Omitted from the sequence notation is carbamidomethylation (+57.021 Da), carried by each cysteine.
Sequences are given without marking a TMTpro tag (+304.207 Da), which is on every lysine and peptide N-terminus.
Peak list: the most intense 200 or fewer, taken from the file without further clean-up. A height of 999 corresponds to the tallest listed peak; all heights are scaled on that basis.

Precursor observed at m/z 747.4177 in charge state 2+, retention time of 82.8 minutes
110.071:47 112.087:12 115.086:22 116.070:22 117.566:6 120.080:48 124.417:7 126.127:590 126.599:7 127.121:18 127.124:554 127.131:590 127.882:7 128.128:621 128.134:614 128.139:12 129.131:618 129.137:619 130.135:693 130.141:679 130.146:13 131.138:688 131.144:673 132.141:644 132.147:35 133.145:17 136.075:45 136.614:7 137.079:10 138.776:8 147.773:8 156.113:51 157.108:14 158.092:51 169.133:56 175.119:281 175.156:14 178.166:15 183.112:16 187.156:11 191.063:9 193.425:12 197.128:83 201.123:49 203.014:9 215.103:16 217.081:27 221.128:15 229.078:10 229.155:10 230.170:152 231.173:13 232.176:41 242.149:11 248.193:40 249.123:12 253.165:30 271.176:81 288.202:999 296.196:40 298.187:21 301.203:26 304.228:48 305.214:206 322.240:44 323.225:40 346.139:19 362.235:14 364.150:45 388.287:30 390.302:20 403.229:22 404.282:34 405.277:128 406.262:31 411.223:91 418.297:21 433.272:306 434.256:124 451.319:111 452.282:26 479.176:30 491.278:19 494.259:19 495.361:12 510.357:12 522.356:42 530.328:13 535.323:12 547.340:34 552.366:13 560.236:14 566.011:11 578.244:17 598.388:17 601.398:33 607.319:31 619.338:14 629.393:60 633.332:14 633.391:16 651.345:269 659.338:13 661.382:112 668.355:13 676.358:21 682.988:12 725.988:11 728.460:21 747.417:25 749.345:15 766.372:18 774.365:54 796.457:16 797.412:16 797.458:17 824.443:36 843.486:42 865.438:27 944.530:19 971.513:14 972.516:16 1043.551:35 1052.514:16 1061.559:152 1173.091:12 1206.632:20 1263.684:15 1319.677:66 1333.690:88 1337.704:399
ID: QPVVDTFDIR (confidence 0.99)
Mods: only the fixed ones; Chemical formula: C61[13C]7H109N15[15N]2O20; Error: -0.1 ppm; Matched intensity: 82%; Measured neutral mass: 1492.821 Da
Fragment assignments: 175.119 y1; 288.202 y2; 403.229 y3; 651.345 y5; 766.372 y6; 865.438 y7; 1061.559 y9; 433.272 b1; 530.328 b2; 629.393 b3; 728.460 b4; 843.486 b5; 944.530 b6; 1206.632 b8; 157.108 y1-18; 158.092 y1-17; 271.176 y2-17; 633.332 y5-18; 749.345 y6-17; 1043.551 y9-18; 405.277 a1; 601.398 a3; 747.417 precursor(2+); 169.133 int. PV-28; 197.128 int. PV; 215.103 int. VD; 217.081 int. DT; 221.128 int. TF-28; 249.123 int. TF; 296.196 int. PVV; 346.139 int. DTF-18; 364.150 int. DTF; 411.223 int. PVVD; 479.176 int. DTFD; 659.338 int. PVVDTF; 112.087 R-17 immonium; 120.080 F immonium; 305.214 cleaved tag; 126.127 reporter; 127.121 reporter; 127.124 reporter; 127.131 reporter; 128.128 reporter; 128.134 reporter; 128.139 reporter; 129.131 reporter; 129.137 reporter; 130.135 reporter; 130.141 reporter; 130.146 reporter; 131.138 reporter; 131.144 reporter; 132.141 reporter; 132.147 reporter; 133.145 reporter

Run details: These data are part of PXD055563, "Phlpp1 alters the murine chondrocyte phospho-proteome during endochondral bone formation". Sample origin: Mus musculus. The digesting enzyme was trypsin. These spectra were measured on Orbitrap Fusion Lumos.